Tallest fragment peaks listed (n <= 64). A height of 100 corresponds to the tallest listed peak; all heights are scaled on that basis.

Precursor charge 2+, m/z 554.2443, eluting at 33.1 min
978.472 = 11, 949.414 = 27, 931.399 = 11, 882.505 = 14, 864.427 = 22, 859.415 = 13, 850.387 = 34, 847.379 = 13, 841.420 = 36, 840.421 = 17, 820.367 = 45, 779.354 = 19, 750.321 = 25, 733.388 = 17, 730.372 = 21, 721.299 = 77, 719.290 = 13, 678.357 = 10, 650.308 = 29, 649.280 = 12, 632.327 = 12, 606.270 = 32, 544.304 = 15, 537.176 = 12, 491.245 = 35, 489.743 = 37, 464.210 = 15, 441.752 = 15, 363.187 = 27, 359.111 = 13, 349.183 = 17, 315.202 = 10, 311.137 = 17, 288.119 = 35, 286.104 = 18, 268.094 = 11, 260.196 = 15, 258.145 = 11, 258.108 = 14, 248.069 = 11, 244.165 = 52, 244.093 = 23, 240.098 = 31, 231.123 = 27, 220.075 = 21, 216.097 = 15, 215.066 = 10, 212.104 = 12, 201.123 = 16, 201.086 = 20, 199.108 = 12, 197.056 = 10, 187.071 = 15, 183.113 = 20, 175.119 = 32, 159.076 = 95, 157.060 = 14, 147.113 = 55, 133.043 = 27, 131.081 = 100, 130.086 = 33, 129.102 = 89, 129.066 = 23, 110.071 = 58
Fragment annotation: y1 +K at 147.113; y3 +SE at 363.187; y5 +GA at 491.245; y6 +D at 606.270; y7 +D at 721.299; y8 +V at 820.367; y9 +E at 949.414; b2 +SA at 159.076; b3 +E at 288.119; y1-H2O at 129.102; y1-NH3 at 130.086; y2-H2O at 258.145; y9-H2O at 931.399; a2 at 131.081; int. GAS at 216.097; int. DGA at 244.093
Hits:
* SAEVDDGASEK - 0.99
Modifications: none
Theoretical neutral mass: 1106.4728 Da
Precursor mass error: +1.2 ppm
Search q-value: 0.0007
Source protein: HEAT repeat-containing protein 5A (Heatr5a, Q5PRF0)
Taxon: Mus musculus
Measured neutral mass: 1106.474 Da

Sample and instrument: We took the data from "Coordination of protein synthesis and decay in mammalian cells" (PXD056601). Organism: Mus musculus. FASP digestion (TCEP reduction, iodoacetamide alkylation, trypsin/LysC), C18 StageTip desalting; nanoLC on 50 cm C18 column, 150 min gradient, Orbitrap Exploris 480, data-dependent HCD acquisition, label-free quantification. Digestion of the proteins employed trypsin. Acquisition: HCD on Orbitrap Exploris 480.